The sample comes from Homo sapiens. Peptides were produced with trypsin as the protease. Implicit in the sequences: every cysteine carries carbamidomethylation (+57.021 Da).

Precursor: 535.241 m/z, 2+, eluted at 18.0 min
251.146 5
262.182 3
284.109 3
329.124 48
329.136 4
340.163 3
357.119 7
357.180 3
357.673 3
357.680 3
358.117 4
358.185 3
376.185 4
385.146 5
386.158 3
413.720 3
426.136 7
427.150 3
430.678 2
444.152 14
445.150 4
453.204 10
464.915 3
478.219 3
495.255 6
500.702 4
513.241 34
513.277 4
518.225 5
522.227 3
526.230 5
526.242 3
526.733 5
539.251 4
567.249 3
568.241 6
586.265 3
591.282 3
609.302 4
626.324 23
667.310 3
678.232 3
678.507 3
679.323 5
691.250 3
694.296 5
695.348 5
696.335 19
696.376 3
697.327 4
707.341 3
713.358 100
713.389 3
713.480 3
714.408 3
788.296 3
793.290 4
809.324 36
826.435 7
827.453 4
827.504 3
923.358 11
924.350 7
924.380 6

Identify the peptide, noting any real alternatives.
Y(ph)LSLHDNK - confident, 99%

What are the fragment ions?
y3: 376.185
y4: 513.241
y5: 626.324
y6: 713.358
y6 2+: 357.180
y7: 826.435
y7 2+: 413.720
b2: 357.119
b3: 444.152
b5: 694.296
b6: 809.324
b7: 923.358
y5-NH3: 609.302
y6-H2O: 695.348
y6-NH3: 696.335
b3-H2O: 426.136
a2: 329.124
precursor-H2O 2+: 526.230
precursor-NH3 2+: 526.733

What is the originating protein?
WD repeat-containing protein 82 (WDR82, Q6UXN9), residues 91 to 98.

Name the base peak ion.
The peak at m/z 713.358 comes from y6, that is, the last 6 residues (SLHDNK), charge 1+.